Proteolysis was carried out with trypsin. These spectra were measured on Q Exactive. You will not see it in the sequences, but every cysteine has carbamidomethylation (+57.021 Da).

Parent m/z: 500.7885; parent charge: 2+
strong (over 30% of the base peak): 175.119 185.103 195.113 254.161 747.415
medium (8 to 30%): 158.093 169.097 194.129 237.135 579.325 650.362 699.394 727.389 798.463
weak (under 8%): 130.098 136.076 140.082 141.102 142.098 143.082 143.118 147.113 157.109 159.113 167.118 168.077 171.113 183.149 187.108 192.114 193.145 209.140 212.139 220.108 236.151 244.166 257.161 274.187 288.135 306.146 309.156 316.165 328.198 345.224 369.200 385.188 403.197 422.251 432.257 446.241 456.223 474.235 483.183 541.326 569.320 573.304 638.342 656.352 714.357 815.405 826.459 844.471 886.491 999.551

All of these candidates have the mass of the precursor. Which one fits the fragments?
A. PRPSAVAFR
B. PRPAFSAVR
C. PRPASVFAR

Candidate B, PRPAFSAVR. b and y ions matched in the spectrum: 5 for A, 13 for B and 7 for C.

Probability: 99%
Annotated peaks: 175.12 (y1) | 274.19 (y2) | 345.22 (y3) | 432.26 (y4) | 579.33 (y5) | 650.36 (y6) | 747.42 (y7) | 254.16 (b2) | 422.25 (b4) | 569.32 (b5) | 656.35 (b6) | 727.39 (b7) | 826.46 (b8) | 157.11 (y1-H2O) | 158.09 (y1-NH3) | 257.16 (y2-NH3) | 328.20 (y3-NH3) | 886.49 (y8-NH3) | 236.15 (b2-H2O) | 237.14 (b2-NH3) | 638.34 (b6-H2O) | 541.33 (a5) | 699.39 (a7) | 798.46 (a8) | 141.10 (int PA-CO) | 143.12 (int AV-CO) | 169.10 (int PA) | 171.11 (int AV) | 288.14 (int AFS-H2O) | 306.15 (int AFS) | 316.17 (int PAF) | 403.20 (int PAFS) | 474.24 (int PAFSA) | 573.30 (int PAFSAV)